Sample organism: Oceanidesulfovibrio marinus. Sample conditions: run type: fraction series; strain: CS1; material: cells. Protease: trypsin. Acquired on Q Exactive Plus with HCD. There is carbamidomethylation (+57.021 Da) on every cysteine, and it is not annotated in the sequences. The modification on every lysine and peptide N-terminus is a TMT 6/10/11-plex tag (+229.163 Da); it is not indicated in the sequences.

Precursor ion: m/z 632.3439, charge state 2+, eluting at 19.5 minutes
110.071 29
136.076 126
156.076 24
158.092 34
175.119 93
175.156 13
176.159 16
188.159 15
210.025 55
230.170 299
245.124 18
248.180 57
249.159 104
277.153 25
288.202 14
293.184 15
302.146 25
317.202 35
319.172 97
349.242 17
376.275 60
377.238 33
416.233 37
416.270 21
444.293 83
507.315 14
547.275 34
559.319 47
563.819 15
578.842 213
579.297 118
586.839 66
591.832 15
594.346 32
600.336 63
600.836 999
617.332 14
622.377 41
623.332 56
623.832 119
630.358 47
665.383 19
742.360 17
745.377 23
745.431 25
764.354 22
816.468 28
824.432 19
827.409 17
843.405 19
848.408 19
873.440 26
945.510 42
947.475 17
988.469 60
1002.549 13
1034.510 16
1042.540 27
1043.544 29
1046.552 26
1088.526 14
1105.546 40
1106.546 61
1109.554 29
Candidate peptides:
1. SVSELAEGSR [99%]
PTMs: only the fixed ones; Formula: C49[13C]4H91N14[15N]O20; Precursor error: +5.0 ppm; Matched intensity: 24%; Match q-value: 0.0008
Annotation:
mz,ion
175.119,y1
319.172,y3
848.408,y8
947.475,y9
317.202,b1
416.270,b2
745.431,b5
816.468,b6
945.510,b7
158.092,y1-NH3
245.124,y2-NH3
302.146,y3-NH3
623.332,parent-H2O²⁺
623.832,parent-NH3²⁺
230.170,intact tag